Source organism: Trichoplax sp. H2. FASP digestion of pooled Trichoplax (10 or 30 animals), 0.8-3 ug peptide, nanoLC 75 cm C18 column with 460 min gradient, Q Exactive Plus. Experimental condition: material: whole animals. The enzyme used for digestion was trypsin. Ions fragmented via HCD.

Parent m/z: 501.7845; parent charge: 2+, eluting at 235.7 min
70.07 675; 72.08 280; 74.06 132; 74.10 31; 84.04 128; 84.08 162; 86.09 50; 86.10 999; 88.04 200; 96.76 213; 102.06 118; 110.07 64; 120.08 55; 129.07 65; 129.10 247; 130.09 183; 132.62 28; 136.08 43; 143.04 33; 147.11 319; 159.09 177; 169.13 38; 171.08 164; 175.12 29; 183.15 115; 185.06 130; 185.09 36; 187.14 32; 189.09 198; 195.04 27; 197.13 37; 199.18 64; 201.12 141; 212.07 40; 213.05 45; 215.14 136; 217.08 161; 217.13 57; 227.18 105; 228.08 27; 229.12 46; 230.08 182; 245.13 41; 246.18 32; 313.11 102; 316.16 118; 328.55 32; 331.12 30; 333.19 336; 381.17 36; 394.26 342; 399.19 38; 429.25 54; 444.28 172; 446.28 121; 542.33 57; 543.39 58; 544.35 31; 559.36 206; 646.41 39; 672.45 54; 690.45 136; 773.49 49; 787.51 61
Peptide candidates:
1. DNTILLWK (very strong)
PTMs: none; Molecular formula: C47H75N11O13; Calculated mass: 1001.5546 Da; Precursor error: -0.1 ppm; Protein: Uncharacterized protein (TRIADDRAFT_63428, B3SAR2)
Peak annotations:
mz,ion
74.06,imm. T
84.08,imm. K-NH3
86.10,imm. L/I
88.04,a1
129.10,y1-H2O
130.09,y1-NH3
147.11,y1
159.09,imm. W
187.14,int(TI-CO)
197.13,int(TI-H2O)
199.18,int(IL-CO)
212.07,b2-H2O
213.05,b2-NH3
215.14,int(TI)
227.18,int(IL)
230.08,b2
313.11,b3-H2O
316.16,y2-NH3
331.12,b3
333.19,y2
429.25,y3-NH3
446.28,y3
542.33,y4-NH3
559.36,y4
672.45,y5
773.49,y6